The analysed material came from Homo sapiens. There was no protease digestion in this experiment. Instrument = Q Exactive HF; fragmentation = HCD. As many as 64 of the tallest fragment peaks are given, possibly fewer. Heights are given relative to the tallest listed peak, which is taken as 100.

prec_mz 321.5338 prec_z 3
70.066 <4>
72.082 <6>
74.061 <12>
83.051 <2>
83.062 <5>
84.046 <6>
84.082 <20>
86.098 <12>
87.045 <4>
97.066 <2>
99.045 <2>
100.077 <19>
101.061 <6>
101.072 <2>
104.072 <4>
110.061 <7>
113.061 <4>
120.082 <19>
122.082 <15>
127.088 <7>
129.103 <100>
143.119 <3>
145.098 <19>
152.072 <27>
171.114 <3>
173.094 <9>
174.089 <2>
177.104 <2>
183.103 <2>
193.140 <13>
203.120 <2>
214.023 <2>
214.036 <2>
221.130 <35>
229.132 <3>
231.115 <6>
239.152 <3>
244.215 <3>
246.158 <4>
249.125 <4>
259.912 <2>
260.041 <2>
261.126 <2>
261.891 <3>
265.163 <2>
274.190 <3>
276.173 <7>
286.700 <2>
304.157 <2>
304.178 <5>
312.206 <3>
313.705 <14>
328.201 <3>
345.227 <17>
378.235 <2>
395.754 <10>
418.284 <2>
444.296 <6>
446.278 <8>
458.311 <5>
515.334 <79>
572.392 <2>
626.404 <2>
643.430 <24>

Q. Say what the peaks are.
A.
imm. V	72.082
imm. T	74.061
imm. K-NH3	84.082
imm. L/I	86.098
imm. F	120.082
a2+	145.098
b2+	173.094
y2-NH3+	229.132
y2+	246.158
y6-NH3++	313.705
y3-NH3+	328.201
y3+	345.227
y7++	395.754
y8++	446.278
y4+	458.311
y5+	515.334
y6-NH3+	626.404
y6+	643.430

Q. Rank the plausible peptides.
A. ATFKGIVRA
ID confidence: confident
Lower-ranked matches: -

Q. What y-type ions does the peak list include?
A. y2, y3, y4, y5, y6, y7 and y8.

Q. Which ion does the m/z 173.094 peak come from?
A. At m/z 173.094 the ion is b2+, which denotes the first 2 residues (AT), charge 1+.